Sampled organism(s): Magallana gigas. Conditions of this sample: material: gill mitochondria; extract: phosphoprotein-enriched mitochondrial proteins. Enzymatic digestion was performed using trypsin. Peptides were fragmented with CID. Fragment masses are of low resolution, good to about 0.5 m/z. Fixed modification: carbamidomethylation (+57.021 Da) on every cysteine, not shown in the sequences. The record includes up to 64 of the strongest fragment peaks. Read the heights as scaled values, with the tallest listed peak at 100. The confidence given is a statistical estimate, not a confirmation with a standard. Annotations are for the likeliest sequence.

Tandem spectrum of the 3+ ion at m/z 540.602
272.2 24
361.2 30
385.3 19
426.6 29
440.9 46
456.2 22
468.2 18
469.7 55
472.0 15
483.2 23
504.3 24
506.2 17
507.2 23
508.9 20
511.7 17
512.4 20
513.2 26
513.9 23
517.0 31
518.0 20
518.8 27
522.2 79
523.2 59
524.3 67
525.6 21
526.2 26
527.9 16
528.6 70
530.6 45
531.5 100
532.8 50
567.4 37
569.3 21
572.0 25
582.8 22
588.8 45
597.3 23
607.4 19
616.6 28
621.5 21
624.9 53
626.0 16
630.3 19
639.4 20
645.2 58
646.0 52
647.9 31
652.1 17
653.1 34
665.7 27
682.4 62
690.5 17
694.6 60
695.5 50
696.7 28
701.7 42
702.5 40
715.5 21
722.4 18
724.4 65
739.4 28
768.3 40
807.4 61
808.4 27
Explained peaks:
361.2,y3 +ADR
524.3,y4 +Y
653.1,y5 +E
768.3,y6 +D
469.7,y8(2+) +GL
526.2,y9(2+) +I
582.8,y10(2+) +L
724.4,y13(2+) +PGE
456.2,b5
569.3,b6 +L
682.4,b7 +I
739.4,b8 +G
630.3,b12(2+)
272.2,y2-18
506.2,y4-18
Possible sequences:
1. TAPGELIGLDEYADR [0.99]
Modified residues: none; Cleavages seen: 9 of 14; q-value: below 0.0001; Measured neutral mass: 1618.784 Da; Residues the ladder does not order: T1-A2, P3-E5, A13-R15